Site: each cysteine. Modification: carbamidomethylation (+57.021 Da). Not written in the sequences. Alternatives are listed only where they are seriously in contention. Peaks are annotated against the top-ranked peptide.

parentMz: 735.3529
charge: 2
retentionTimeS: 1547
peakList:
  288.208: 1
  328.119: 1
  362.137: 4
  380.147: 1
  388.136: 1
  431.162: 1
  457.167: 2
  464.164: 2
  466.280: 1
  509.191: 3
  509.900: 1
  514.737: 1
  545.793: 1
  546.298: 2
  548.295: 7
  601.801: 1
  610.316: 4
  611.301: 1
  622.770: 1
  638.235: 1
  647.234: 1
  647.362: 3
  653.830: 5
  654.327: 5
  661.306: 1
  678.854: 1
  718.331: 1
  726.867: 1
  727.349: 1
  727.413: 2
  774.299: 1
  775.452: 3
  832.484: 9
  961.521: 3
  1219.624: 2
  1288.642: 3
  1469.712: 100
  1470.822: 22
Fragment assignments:
m/z 288.21: y2
m/z 548.30: y4
m/z 647.36: y5
m/z 775.45: y6
m/z 832.48: y7
m/z 961.52: y8
m/z 545.79: y9(2+)
m/z 1219.62: y10
m/z 610.32: y10(2+)
m/z 653.83: y11(2+)
m/z 380.15: b3
m/z 509.19: b4
m/z 638.24: b5
m/z 601.80: y10-NH3(2+)
m/z 1288.64: y11-H2O
m/z 362.14: b3-H2O
m/z 1469.71: precursor
m/z 388.14: int. EEE
m/z 654.33: y11(2+)+i
Proposed sequence: YSEEEGKVMELR
Assignment confidence: very high
Calculated mass: 1468.6868 Da; Precursor error: +3.0 ppm; Bonds covered: 9 of 11; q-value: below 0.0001; Species: Arabidopsis thaliana

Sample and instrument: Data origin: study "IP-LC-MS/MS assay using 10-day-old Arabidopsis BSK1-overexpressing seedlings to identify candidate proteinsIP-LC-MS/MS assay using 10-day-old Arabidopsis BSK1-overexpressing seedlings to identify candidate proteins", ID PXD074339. Source organism: Arabidopsis thaliana. The study seeks proteins that interact with the kinase BSK1 in Arabidopsis. Conditions of this sample: material: seedlings; time: 10 days; extract: anti-GFP immunoprecipitation. Digest: trypsin. Fragment spectra were generated by CID and measured on timsTOF Pro.